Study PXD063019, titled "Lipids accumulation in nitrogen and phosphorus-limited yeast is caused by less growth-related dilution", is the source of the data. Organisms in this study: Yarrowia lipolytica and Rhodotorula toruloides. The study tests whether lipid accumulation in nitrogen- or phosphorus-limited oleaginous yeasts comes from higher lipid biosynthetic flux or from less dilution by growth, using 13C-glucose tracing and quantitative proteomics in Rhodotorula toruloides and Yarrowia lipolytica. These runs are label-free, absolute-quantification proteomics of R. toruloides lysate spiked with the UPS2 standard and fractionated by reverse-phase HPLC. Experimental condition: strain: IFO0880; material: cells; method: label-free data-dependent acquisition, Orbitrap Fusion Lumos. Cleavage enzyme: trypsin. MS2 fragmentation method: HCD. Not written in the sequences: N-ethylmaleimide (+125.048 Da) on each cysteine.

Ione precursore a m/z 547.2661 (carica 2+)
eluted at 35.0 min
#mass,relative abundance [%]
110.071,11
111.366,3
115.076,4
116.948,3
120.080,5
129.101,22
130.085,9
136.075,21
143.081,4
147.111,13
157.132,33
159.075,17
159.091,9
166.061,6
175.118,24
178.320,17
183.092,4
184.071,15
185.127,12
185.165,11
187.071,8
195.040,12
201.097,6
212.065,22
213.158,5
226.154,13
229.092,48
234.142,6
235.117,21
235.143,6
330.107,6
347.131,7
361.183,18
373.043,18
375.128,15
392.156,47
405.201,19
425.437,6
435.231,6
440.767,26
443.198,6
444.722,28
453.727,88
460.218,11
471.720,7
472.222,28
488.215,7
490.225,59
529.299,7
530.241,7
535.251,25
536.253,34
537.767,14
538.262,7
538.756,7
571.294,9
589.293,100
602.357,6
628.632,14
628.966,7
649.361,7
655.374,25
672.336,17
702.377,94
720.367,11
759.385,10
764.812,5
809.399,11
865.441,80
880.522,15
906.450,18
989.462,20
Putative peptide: NNYLVEADR
Confidence: 99%
Calculated mass: 1092.5200 Da
Share of listed intensity explained: 44%
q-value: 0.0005
Neutral mass: 1092.518 Da
Fragment assignments: 136.075 [imm(Y)] | 159.075 [internal-AD-28] | 175.118 [y1] | 185.165 [internal-LV-28] | 187.071 [internal-AD] | 201.097 [a2] | 212.065 [b2-17] | 213.158 [internal-LV] | 229.092 [b2] | 361.183 [y3] | 375.128 [b3-17] | 392.156 [b3] | 488.215 [b4-17] | 490.225 [y4] | 538.262 [parent-18^2+] | 538.756 [parent-17^2+] | 589.293 [y5] | 702.377 [y6] | 865.441 [y7]